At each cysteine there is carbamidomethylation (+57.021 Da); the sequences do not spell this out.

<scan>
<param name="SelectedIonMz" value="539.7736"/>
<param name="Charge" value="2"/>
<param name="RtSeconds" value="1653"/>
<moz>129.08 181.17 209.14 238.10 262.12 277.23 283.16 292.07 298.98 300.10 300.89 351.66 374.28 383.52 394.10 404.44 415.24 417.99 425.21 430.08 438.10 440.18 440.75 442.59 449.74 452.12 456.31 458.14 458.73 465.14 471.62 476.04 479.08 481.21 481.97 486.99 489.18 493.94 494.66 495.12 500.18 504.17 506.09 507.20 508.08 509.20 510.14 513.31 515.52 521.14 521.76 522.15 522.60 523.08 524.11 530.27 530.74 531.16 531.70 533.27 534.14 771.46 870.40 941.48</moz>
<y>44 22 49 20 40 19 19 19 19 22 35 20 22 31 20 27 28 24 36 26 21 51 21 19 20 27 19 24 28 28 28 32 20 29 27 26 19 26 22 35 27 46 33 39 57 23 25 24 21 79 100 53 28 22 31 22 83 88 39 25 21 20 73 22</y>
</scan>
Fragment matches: a(2) = 181.17 | b(2) = 209.14 | y(3) = 440.18 | b(5) = 524.11 | p-H2O 2+ = 530.74 | y(6) = 771.46 | y(7) = 870.40 | y(8) = 941.48
Peptide call: HAVTDDKHR (0.98)
Theoretical neutral mass: 1077.5316 Da
Mass error: +1.0 ppm
Share of listed intensity explained: 17%
Backbone bonds with an ion: 5 of 8
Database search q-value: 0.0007
Organism: Mus musculus
Observed mass: 1077.533 Da
Residues whose order the peaks leave open: T4-D5, K7-R9

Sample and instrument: The sample was obtained from Mus musculus. Proteolytic enzyme: trypsin. Precursors were fragmented using HCD; instrument: Orbitrap Fusion Lumos. Fragment m/z values are accurate only to about 0.5.